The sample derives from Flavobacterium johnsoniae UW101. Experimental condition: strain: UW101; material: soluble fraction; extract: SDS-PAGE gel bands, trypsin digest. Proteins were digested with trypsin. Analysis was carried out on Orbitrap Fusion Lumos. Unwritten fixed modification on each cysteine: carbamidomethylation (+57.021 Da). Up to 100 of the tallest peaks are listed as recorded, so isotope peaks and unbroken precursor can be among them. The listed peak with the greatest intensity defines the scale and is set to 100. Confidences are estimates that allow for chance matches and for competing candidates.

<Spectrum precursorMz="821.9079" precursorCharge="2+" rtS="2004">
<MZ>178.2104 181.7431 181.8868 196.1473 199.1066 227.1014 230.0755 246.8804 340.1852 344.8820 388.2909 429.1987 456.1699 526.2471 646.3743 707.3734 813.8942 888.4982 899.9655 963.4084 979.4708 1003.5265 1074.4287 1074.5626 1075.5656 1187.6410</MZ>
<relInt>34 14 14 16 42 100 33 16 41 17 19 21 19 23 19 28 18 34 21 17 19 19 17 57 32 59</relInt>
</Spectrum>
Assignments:
388.2909 → y3
646.3743 → y5
888.4982 → y7
1003.5265 → y8
1074.5626 → y9
1187.6410 → y10
707.3734 → y12 2+
230.0755 → b2
456.1699 → b4
199.1066 → PE-CO internal
227.1014 → PE internal
340.1852 → PEL internal
429.1987 → ELAD internal
526.2471 → PELAD internal
1075.5656 → y9 isotope
Proposed sequence: DNPELADELEEKIK
Estimated confidence: 0.99
PTMs: none
Elemental formula: C70H115N17O28
Monoisotopic mass: 1641.8097 Da
Precursor mass error: -5.2 ppm
Share of listed intensity explained: 73%
Bond coverage: 7 of 13
Protein match: Protein RecA (recA, A5FLA2)
Position in protein: 313-326
Measured neutral mass: 1641.801 Da
Residues whose order the peaks leave open: D1-N2, P3-E4, E8-L9, K12-K14